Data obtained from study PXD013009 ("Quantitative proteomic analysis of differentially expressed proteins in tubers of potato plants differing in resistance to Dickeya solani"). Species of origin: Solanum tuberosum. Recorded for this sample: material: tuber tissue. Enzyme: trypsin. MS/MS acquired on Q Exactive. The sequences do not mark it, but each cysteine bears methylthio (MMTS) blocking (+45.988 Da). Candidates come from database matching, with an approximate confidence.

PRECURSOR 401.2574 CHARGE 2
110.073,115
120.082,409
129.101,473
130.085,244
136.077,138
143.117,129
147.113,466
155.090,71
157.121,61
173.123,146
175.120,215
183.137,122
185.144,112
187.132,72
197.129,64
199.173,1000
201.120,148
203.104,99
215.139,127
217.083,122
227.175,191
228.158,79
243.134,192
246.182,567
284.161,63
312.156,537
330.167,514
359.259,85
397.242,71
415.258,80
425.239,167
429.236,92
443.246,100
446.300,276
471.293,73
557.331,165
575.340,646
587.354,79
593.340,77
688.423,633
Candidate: ILESIVK, probability 0.99
PTMs: none; Molecular formula: C37H68N8O11; Calculated monoisotopic mass: 800.5008 Da; Mass error: -0.6 ppm; Intensity explained: 63%; Cleavages seen: 6 of 6; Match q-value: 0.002; Order taken from the database: none
Explained peaks: y1-H2O at 129.101; y1-NH3 at 130.085; y1 at 147.113; y4-NH3^2 at 215.139; internal ES at 217.083; b2 at 227.175; internal LE at 243.134; y2 at 246.182; internal LES-H2O at 312.156; internal LES at 330.167; y3 at 359.259; a4 at 415.258; b4-H2O at 425.239; internal ESIV at 429.236; b4 at 443.246; y4 at 446.300; y5-H2O at 557.331; y5 at 575.340; y6 at 688.423